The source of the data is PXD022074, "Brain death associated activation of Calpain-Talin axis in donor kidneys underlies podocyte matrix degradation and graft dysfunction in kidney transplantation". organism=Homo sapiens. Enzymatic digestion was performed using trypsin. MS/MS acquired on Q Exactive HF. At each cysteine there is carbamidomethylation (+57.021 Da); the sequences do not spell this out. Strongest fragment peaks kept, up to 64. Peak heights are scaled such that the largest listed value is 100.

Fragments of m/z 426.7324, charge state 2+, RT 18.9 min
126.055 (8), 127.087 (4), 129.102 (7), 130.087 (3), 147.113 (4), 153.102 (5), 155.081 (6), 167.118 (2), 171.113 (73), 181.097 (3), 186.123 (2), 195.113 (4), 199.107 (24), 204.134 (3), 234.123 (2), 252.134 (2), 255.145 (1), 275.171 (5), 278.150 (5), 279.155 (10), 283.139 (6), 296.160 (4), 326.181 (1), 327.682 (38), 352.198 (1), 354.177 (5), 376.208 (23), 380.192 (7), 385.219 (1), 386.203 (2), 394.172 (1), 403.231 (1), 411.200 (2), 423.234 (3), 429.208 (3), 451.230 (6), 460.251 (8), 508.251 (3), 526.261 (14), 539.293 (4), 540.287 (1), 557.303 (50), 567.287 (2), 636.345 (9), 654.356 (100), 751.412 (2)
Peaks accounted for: 147.113 y1 | 204.134 y2 | 275.171 y3 | 403.231 y4 | 460.251 y5 | 557.303 y6 | 279.155 y6 2+ | 654.356 y7 | 327.682 y7 2+ | 751.412 y8 | 376.208 y8 2+ | 199.107 b2 | 296.160 b3 | 129.102 y1-H2O | 130.087 y1-NH3 | 186.123 y2-H2O | 385.219 y4-H2O | 386.203 y4-NH3 | 181.097 b2-H2O | 278.150 b3-H2O | 171.113 a2 | 127.087 int. PG-CO | 155.081 int. PG | 167.118 int. PP-CO | 195.113 int. PP | 252.134 int. PPG | 283.139 int. PGQ | 354.177 int. PGQA | 380.192 int. PPGQ | 411.200 int. PGQAG | 451.230 int. PPGQA | 508.251 int. PPGQAG
Leading candidate: TPPPGQAGK, probability 99%
Mods: none
Protein match: Acyl-CoA synthetase short-chain family member 3, mitochondrial (ACSS3, Q9H6R3)
Location: 469-477
Observed mass: 851.450 Da